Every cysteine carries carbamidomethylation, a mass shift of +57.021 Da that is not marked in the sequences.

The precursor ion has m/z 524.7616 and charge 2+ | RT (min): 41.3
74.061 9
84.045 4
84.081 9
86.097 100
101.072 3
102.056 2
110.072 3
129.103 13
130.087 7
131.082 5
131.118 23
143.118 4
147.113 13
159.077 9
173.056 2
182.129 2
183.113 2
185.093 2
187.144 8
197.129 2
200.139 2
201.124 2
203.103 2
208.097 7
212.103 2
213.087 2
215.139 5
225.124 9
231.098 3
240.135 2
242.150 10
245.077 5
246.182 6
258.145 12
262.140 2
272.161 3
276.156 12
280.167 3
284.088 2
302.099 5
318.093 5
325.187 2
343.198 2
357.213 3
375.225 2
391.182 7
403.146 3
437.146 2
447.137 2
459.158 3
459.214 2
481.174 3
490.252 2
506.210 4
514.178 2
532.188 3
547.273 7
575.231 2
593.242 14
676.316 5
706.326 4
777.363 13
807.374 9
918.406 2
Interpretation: LQTLSDDEK, probability 99%
Calculated mass: 1047.5084 Da; Share of listed intensity explained: 67%; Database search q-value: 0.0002; Precursor neutral mass: 1047.509 Da; Order not shown by the fragments: L1-Q2
Assigned peaks: {"74.061": "imm. T", "84.045": "imm. E-H2O", "84.081": "imm. K-NH3", "86.097": "imm. L/I", "101.072": "imm. Q", "102.056": "imm. E", "129.103": "y1-H2O", "130.087": "y1-NH3", "147.113": "y1", "183.113": "internal LS-H2O", "187.144": "internal TL-CO", "197.129": "internal TL-H2O", "201.124": "internal LS", "215.139": "internal TL", "225.124": "b2-NH3", "242.150": "b2", "245.077": "internal DE", "258.145": "y2-H2O", "276.156": "y2", "318.093": "internal SDD", "325.187": "b3-H2O", "343.198": "b3", "391.182": "y3", "447.137": "internal SDDE", "459.214": "y8-H2O 2+", "506.210": "y4", "575.231": "y5-H2O", "593.242": "y5", "706.326": "y6", "807.374": "y7", "918.406": "y8-NH3"}

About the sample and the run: Source species: Staphylococcus aureus. Experimental condition: strain: SA191REV (sequence type 239); material: cells; medium: LB. Proteins were proteolysed with trypsin. Data acquired on Q Exactive HF.